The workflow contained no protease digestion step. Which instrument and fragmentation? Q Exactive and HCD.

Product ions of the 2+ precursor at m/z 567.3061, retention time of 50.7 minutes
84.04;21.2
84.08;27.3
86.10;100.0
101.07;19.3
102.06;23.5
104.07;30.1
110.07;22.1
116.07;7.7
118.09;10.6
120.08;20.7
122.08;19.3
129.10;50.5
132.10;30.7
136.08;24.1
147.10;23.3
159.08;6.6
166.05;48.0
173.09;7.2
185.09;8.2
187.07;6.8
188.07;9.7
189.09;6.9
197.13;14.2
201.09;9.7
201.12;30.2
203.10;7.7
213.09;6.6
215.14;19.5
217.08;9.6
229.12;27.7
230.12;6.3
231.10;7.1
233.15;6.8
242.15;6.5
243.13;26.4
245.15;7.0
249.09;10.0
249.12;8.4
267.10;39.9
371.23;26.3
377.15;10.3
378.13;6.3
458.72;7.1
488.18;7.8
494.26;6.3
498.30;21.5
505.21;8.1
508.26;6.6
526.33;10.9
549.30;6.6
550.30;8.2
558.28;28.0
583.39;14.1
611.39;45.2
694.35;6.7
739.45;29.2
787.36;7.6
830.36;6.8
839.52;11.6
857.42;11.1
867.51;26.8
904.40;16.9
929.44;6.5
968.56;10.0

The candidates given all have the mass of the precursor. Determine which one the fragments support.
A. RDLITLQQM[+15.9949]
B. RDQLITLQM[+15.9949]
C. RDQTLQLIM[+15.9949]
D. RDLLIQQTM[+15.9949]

D. Matches (b and y ions) = 3 for A, 2 for B, 2 for C and 7 for D.

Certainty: strong
Peak labels: 84.04 imm Q-NH3; 86.10 imm L/I; 101.07 imm Q; 102.06 y1-CH4SO; 166.05 y1; 203.10 y2-CH4SO; 249.09 y2-H2O; 267.10 y2; 377.15 y3-H2O; 378.13 y3-NH3; 498.30 b4; 505.21 y4-H2O; 583.39 a5; 611.39 b5; 739.45 b6; 839.52 a7; 867.51 b7; 968.56 b8